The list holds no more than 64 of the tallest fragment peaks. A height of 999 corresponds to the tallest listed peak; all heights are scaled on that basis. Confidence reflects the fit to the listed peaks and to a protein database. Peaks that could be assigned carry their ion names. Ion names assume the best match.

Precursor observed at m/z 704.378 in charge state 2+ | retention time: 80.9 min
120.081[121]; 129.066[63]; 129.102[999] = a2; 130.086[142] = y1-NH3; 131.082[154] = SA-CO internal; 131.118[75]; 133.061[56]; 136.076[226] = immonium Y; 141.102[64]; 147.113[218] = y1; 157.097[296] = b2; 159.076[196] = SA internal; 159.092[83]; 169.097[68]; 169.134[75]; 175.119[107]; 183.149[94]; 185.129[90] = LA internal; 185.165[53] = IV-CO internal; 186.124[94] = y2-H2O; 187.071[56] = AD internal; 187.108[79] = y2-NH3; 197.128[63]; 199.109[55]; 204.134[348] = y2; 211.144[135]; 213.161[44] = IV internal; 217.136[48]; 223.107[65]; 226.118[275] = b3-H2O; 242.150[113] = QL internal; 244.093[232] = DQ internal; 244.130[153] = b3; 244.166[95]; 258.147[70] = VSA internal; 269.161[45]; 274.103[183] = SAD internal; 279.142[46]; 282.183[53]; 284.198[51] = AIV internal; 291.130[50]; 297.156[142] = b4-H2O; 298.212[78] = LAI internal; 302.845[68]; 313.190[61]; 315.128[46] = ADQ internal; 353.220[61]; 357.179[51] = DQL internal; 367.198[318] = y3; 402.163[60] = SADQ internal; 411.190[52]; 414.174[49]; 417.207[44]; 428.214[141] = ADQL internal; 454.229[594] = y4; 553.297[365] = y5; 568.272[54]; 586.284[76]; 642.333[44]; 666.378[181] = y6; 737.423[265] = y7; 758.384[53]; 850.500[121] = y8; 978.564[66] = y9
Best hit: GVSADQLAIVSYGK
ID confidence: confident, 99%
Mods: none | Molecular formula: C62H102N16O21 | Matched intensity: 76% | Bonds covered: 11 of 13 | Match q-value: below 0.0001 | Source protein: Peptidoglycan-associated lipoprotein (pal, B4ESS5) | Taxon: Proteus mirabilis | Neutral mass: 1406.741 Da

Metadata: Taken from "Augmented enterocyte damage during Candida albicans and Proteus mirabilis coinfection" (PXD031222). The study covers Candida albicans and Proteus mirabilis HI4320. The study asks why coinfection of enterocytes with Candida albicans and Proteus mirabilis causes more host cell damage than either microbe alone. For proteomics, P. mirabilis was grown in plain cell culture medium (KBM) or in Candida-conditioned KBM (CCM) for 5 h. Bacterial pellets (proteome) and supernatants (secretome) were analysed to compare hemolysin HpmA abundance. Sample conditions: strain: HI4320; medium: KBM cell culture medium; treatment: none (unconditioned medium); time: 5 h. Peptides were generated by digestion with trypsin. Instrument of acquisition: Q Exactive HF.